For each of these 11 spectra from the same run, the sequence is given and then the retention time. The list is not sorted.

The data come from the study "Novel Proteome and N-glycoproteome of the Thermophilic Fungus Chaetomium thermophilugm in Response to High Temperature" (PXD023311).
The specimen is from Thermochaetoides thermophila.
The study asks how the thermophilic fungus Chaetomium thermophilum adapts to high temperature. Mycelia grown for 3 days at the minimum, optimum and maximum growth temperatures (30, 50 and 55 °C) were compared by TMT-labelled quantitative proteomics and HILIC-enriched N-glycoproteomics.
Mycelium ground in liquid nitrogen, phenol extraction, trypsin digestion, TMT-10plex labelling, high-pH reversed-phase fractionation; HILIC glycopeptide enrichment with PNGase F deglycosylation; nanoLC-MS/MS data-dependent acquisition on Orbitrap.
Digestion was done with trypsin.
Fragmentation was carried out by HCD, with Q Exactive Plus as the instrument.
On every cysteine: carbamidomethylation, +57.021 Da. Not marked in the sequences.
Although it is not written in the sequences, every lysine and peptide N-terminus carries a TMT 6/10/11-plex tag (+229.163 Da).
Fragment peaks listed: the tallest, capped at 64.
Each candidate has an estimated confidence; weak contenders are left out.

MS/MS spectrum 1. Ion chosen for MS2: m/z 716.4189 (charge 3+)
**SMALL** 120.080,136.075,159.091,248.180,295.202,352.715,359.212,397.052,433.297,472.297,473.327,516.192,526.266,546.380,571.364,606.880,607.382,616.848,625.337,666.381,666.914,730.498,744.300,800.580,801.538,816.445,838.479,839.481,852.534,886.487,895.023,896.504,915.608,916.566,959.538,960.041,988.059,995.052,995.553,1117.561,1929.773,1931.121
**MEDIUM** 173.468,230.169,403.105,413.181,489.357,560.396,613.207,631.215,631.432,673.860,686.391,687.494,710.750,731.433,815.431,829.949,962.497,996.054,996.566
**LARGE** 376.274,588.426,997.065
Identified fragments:
376.274: y1 +K
489.357: y2 +I
560.396: y3 +A
631.432: y4 +A
730.498: y5 +V
801.538: y6 +A
916.566: y7 +D
666.914: y10++ +FIR
731.433: y11++ +E
838.479: y13++ +VD
895.023: y14++ +I
359.212: b1 +E
472.297: b2 +I
571.364: b3 +V
686.391: b4 +D
815.431: b5 +E
962.497: b6 +F
673.860: b9++ +IRD
829.949: b13++
886.487: b14++ +I
710.750: precursor-NH3+++
120.080: Imm-F
230.169: tag ion
Suggested sequence: EIVDEFIRDAVAAIK
Probability correct: 99%
Could also be: none in contention
Elution time: 37.1 minutes

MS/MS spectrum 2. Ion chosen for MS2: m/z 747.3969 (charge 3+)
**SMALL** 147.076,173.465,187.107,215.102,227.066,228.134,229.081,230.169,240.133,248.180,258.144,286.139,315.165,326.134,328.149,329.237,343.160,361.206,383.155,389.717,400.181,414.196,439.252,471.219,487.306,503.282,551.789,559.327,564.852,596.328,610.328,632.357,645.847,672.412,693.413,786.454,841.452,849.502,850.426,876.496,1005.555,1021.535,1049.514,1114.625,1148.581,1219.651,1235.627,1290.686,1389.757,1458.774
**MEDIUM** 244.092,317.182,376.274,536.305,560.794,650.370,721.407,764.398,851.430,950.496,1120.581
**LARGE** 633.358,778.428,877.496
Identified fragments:
376.274: y1 +K
536.305: y2 +C
633.358: y3 +P
317.182: y3++
764.398: y4 +M
851.430: y5 +S
950.496: y6 +V
1021.535: y7 +A
1235.627: y9 +DV
329.237: b1 +V
487.306: b3 +GT
650.370: b4 +Y
721.407: b5 +A
778.428: b6 +G
877.496: b7 +V
1005.555: b8 +Q
1120.581: b9 +D
1219.651: b10 +V
1290.686: b11 +A
1389.757: b12 +V
632.357: b4-H2O
1458.774: b13-H2O
693.413: a5
849.502: a7
187.107: int(VS)
215.102: int(DV)
228.134: int(VQ)
240.133: int(AVS-H2O)
244.092: int(QD)
258.144: int(AVS)
286.139: int(DVA)
343.160: int(VQD)
400.181: int(GVQD)
414.196: int(QDVA)
230.169: tag ion
Suggested sequence: VGTYAGVQDVAVSMPCK
Probability correct: 99%
Could also be: none in contention
Elution time: 24.9 minutes

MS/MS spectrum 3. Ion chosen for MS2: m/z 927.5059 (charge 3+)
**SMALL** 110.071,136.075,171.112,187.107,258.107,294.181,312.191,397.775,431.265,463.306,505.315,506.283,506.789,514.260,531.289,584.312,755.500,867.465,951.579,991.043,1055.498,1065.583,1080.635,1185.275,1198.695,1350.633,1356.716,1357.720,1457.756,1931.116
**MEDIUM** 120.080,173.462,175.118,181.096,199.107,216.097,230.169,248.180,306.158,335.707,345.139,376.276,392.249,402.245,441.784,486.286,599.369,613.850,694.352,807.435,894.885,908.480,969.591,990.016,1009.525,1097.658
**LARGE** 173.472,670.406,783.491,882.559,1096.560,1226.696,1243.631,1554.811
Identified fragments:
175.118: y1 +R
402.245: y3 +NI
531.289: y4 +E
694.352: y5 +Y
807.435: y6 +I
908.480: y7 +T
1009.525: y8 +T
1096.560: y9 +S
1243.631: y10 +F
1356.716: y11 +L
1457.756: y12 +T
1554.811: y13 +P
486.286: b2 +QQ
599.369: b3 +I
670.406: b4 +A
783.491: b5 +L
882.559: b6 +V
969.591: b7 +S
1097.658: b8 +Q
1226.696: b9 +E
514.260: y4-NH3
951.579: b7-H2O
755.500: a5
1198.695: a9
171.112: int(PT-CO)
181.096: int(PT-H2O)
187.107: int(VS)
199.107: int(PT)
216.097: int(SQ)
258.107: int(QE)
294.181: int(PTL-H2O)
312.191: int(PTL)
345.139: int(SQE)
120.080: Imm-F
136.075: Imm-Y
230.169: tag ion
1357.720: y11 13C
Suggested sequence: QQIALVSQEPTLFSTTIYENIR
Probability correct: 99%
Could also be: none in contention
Elution time: 33.3 minutes

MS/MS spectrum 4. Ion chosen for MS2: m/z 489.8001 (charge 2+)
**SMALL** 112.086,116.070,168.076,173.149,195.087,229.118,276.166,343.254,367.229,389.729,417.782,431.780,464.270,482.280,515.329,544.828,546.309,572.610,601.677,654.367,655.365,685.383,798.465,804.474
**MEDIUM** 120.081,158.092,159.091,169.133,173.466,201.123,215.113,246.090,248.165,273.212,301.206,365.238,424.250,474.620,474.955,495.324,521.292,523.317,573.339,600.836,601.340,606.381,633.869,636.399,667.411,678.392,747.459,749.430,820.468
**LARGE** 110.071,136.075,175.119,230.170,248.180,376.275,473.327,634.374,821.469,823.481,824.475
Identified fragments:
175.119: y1 +R
515.329: y5
678.392: y6 +Y
301.206: b1 +A
464.270: b2 +Y
521.292: b3 +G
634.374: b4 +I
747.459: b5 +L
804.474: b6 +G
158.092: y1-NH3
215.113: y2-NH3
273.212: a1
606.381: a4
112.086: Imm-R-NH3
136.075: Imm-Y
230.170: tag ion
Suggested sequence: AYGILGR
Probability correct: 99%
Could also be: none in contention
Elution time: 19.6 minutes

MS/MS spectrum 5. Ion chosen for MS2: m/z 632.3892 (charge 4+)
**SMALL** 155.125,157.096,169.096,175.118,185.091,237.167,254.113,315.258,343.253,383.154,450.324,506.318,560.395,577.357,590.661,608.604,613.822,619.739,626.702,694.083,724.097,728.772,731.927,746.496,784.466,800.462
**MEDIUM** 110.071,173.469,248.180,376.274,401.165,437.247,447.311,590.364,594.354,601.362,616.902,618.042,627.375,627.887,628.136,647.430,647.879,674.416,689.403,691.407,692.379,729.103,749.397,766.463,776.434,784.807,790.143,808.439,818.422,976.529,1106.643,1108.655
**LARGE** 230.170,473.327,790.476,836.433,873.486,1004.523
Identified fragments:
376.274: y1 +K
447.311: y2 +A
560.395: y3 +L
647.430: y4 +S
746.496: y5 +V
616.902: y7++ +KE
674.416: y8++ +D
731.927: y9++ +D
800.462: y10++ +H
728.772: y13+++ +LNK
343.253: b1 +I
590.364: b6++
647.879: b7++ +D
594.354: b9+++ +KE
627.375: b10+++ +V
694.083: b12+++ +SL
315.258: a1
627.887: precursor-H2O++++
628.136: precursor-NH3++++
110.071: Imm-H
230.170: tag ion
729.103: y13+++ 13C
Suggested sequence: ILNKHDDKEVSLAK
Probability correct: 99%
Could also be: none in contention
Elution time: 16.3 minutes

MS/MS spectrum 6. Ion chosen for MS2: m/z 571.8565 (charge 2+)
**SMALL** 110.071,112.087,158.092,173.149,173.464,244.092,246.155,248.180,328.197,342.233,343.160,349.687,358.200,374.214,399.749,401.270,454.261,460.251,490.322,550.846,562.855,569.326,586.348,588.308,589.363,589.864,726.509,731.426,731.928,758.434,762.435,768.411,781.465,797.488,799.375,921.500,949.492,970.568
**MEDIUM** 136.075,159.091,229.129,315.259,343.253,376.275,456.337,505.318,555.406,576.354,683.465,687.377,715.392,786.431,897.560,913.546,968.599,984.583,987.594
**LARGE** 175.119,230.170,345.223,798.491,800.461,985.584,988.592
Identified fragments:
175.119: y1 +R
246.155: y2 +A
345.223: y3 +V
460.251: y4 +D
588.308: y5 +Q
687.377: y6 +V
800.461: y7 +L
343.253: b1 +I
456.337: b2 +L
555.406: b3 +V
683.465: b4 +Q
798.491: b5 +D
897.560: b6 +V
968.599: b7 +A
158.092: y1-NH3
229.129: y2-NH3
328.197: y3-NH3
781.465: b5-NH3
315.259: a1
562.855: precursor-H2O++
244.092: int(QD)
343.160: int(VQD)
112.087: Imm-R-NH3
230.170: tag ion
Suggested sequence: ILVQDVAR
Probability correct: 99%
Could also be: none in contention
Elution time: 19.9 minutes

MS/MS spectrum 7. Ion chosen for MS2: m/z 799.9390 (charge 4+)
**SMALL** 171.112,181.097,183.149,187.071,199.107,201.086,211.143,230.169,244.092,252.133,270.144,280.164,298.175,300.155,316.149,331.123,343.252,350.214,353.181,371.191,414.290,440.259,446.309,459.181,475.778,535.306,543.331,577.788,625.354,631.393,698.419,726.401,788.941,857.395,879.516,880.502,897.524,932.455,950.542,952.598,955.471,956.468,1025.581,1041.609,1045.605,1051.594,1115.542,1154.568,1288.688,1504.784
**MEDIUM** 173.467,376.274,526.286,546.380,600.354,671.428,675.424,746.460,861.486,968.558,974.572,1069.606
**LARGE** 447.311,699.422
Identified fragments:
376.274: y1 +K
447.311: y2 +A
546.380: y3 +V
675.424: y4 +E
746.460: y5 +A
861.486: y6 +D
974.572: y7 +L
1045.605: y8 +A
1288.688: y10 +DQ
343.252: b1 +L
414.290: b2 +A
543.331: b3 +E
600.354: b4 +G
699.422: b5 +V
897.524: b7 +PT
968.558: b8 +A
1069.606: b9 +T
879.516: b7-H2O
950.542: b8-H2O
1051.594: b9-H2O
671.428: a5
1041.609: a9
171.112: int(VA)
181.097: int(PT-H2O)
183.149: int(PI-CO)
187.071: int(EG)
199.107: int(PT)
201.086: int(AE)
211.143: int(PI)
244.092: int(DQ)
252.133: int(PTA-H2O)
270.144: int(PTA)
280.164: int(VPT-H2O)
298.175: int(VPT)
300.155: int(ALD)
316.149: int(SLD)
331.123: int(TND)
371.191: int(PTAT)
459.181: int(TNDQ)
526.286: int(PISLD)
625.354: int(PISLDV)
230.169: tag ion
Suggested sequence: LAEGVPTATPISLDVTNDQALDAEVAK
Probability correct: 99%
Could also be: none in contention
Elution time: 30.7 minutes

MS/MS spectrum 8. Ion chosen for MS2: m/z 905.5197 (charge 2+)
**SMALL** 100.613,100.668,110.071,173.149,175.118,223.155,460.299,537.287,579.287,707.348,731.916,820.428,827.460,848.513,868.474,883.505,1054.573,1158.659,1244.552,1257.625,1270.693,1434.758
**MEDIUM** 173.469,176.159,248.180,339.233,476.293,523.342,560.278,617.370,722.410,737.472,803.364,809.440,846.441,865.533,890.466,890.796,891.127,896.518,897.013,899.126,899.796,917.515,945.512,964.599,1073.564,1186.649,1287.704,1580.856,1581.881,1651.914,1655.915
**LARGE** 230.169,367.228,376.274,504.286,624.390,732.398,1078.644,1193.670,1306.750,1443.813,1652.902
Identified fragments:
376.274: y1 +K
523.342: y2 +F
624.390: y3 +T
737.472: y4 +I
865.533: y5 +Q
964.599: y6 +V
1078.644: y7 +N
1193.670: y8 +D
1306.750: y9 +I
1443.813: y10 +H
722.410: y10++
367.228: b1 +H
504.286: b2 +H
617.370: b3 +I
732.398: b4 +D
846.441: b5 +N
945.512: b6 +V
1073.564: b7 +Q
537.287: b7++
1186.649: b8 +I
1287.704: b9 +T
1434.758: b10 +F
848.513: y5-NH3
339.233: a1
476.293: a2
917.515: a6
1158.659: a8
896.518: precursor-H2O++
897.013: precursor-NH3++
110.071: Imm-H
230.169: tag ion
Suggested sequence: HHIDNVQITFK
Probability correct: 99%
Could also be: none in contention
Elution time: 16.6 minutes

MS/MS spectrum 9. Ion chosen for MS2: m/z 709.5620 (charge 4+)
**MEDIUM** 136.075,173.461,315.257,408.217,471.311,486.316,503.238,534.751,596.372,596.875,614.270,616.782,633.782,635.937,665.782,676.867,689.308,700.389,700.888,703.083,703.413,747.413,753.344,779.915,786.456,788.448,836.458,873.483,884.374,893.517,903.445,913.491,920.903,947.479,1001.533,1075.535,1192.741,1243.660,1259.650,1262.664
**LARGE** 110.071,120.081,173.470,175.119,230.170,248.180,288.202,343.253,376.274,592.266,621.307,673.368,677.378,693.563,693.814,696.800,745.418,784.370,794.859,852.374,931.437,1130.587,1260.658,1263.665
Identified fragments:
175.119: y1 +R
503.238: y4 +PAC
408.217: y7++ +GVR
616.782: y10++ +CQE
696.800: y11++ +C
753.344: y12++ +I
884.374: y14++ +DM(+15.99)
621.307: b3 +EFD
784.370: b4 +Y
931.437: b5 +F
534.751: b6++ +H
592.266: b7++ +D
665.782: b8++ +M(+15.99)
852.374: y14-CH4SO++
903.445: a5
693.563: precursor-CH4SO++++
110.071: Imm-H
120.081: Imm-F
136.075: Imm-Y
230.170: tag ion
693.814: precursor-CH4SO++++ 13C
Suggested sequence: EFDYFHDM(+15.99)ICCQEGVRPACR
Probability correct: 99%
Could also be: none in contention
Elution time: 20.3 minutes

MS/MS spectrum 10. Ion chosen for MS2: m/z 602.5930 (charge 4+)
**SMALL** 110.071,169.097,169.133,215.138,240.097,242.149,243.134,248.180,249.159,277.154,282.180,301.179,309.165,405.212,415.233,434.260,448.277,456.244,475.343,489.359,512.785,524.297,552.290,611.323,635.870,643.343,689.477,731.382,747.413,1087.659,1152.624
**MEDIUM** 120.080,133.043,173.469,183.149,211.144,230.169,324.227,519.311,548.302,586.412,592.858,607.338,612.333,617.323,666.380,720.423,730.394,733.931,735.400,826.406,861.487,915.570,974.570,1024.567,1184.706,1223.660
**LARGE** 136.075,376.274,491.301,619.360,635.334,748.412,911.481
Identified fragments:
376.274: y1 +K
491.301: y2 +D
619.360: y3 +Q
861.487: y5 +LE
974.570: y6 +I
1087.659: y7 +L
1184.706: y8 +P
592.858: y8++
434.260: b2 +GF
548.302: b3 +N
635.334: b4 +S
748.412: b5 +I
911.481: b6 +Y
1024.567: b7 +L
1152.624: b8 +Q
1223.660: b9 +A
301.179: y3-H2O++
730.394: y4-H2O
617.323: b4-H2O
607.338: a4
720.423: a5
169.097: int(AP)
183.149: int(PL-CO)
211.144: int(PL)
215.138: int(LE-CO)
242.149: int(LQ)
243.134: int(LE)
249.159: int(IY-CO)
277.154: int(IY)
282.180: int(APL)
324.227: int(PLI)
405.212: int(YLQ)
120.080: Imm-F
136.075: Imm-Y
230.169: tag ion
Suggested sequence: GFNSIYLQAPLILEQDK
Probability correct: 99%
Could also be: none in contention
Elution time: 33.7 minutes

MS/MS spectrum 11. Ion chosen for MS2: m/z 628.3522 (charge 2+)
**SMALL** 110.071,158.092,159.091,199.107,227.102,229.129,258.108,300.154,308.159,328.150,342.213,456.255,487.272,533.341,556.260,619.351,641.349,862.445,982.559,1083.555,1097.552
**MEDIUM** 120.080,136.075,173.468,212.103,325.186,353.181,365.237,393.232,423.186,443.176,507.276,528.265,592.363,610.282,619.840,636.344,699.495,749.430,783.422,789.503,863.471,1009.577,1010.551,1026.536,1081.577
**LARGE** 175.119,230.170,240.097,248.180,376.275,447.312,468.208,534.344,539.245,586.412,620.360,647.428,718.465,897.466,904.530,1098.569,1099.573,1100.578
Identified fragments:
175.119: y1 +R
636.344: y5
749.430: y6 +L
863.471: y7 +N
393.232: b1 +Y
507.276: b2 +N
620.360: b3 +L
783.422: b4 +Y
897.466: b5 +N
1010.551: b6 +L
1081.577: b7 +A
158.092: y1-NH3
229.129: y2-NH3
342.213: y3-NH3
456.255: y4-NH3
365.237: a1
592.363: a3
982.559: a6
619.351: precursor-H2O++
619.840: precursor-NH3++
136.075: Imm-Y
230.170: tag ion
Suggested sequence: YNLYNLAR
Probability correct: 99%
Could also be: none in contention
Elution time: 23.2 minutes